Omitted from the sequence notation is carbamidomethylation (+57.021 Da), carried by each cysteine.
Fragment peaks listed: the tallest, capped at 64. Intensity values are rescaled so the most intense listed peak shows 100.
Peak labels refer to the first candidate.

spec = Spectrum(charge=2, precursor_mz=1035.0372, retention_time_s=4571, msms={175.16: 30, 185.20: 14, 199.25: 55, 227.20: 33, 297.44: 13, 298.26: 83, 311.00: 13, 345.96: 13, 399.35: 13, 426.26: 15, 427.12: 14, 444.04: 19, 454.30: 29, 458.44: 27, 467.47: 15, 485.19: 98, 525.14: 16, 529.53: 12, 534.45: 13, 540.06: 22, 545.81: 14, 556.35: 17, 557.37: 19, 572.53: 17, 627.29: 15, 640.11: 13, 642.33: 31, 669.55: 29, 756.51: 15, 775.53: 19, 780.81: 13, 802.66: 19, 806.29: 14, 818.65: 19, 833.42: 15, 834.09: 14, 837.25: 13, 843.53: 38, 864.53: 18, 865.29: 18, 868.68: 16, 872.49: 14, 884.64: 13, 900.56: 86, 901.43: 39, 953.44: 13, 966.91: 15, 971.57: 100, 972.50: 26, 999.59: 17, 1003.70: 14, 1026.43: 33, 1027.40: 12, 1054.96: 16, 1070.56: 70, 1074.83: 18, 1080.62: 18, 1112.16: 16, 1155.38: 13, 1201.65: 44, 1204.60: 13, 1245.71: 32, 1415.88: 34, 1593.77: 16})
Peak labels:
| m/z | ion |
|---|---|
| 175.16 | y1 +R |
| 485.19 | y4 +PVN |
| 556.35 | y5 +A |
| 843.53 | y8 +GTE |
| 900.56 | y9 +G |
| 971.57 | y10 +A |
| 1070.56 | y11 +V |
| 1201.65 | y12 +M |
| 1415.88 | y14 +DV |
| 227.20 | b2 +LI |
| 298.26 | b3 +A |
| 999.59 | b10 |
| 1080.62 | b11-18 |
| 199.25 | a2 |
| 1026.43 | precursor-18(2+) |
| 901.43 | y9 13C |
| 972.50 | y10 13C |
Candidate: LIALGDADVMVAGGTEAPVNR
Assignment confidence: firm
PTMs: none
Chemical formula: C88H149N25O30S
Calculated mass: 2068.0623 Da
Explained intensity: 51%
Cleavages seen: 11 of 20
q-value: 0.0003

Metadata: Taxon: Methylorubrum extorquens PA1. The sample: strain: PA1; material: bacterial cells. Proteins were digested with trypsin. Spectra were recorded on Orbitrap Fusion using HCD fragmentation. Fragment tolerance: 0.5 m/z.